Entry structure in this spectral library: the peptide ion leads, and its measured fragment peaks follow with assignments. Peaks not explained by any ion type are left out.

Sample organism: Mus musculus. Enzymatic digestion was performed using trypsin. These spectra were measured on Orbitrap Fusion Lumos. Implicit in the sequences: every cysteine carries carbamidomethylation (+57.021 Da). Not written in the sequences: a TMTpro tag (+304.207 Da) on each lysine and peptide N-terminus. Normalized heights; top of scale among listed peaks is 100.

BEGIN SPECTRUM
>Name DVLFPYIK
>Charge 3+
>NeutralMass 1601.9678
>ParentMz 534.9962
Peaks
632.394 [100.0] = b3,
120.081 [91.3] = Imm-F,
451.320 [83.3] = y1,
519.310 [63.7] = b2,
564.404 [58.6] = y2,
420.241 [52.3] = b1,
779.462 [46.7] = b4,
751.467 [37.5] = a4,
305.214 [32.4] = cleaved tag,
233.128 [31.6] = internal PY-CO,
727.467 [28.4] = y3,
824.520 [25.0] = y4,
261.123 [19.9] = internal PY,
136.075 [14.5] = Imm-Y,
604.398 [11.6] = a3,
491.315 [7.2] = a2
END SPECTRUM
Chance of being right: 0.99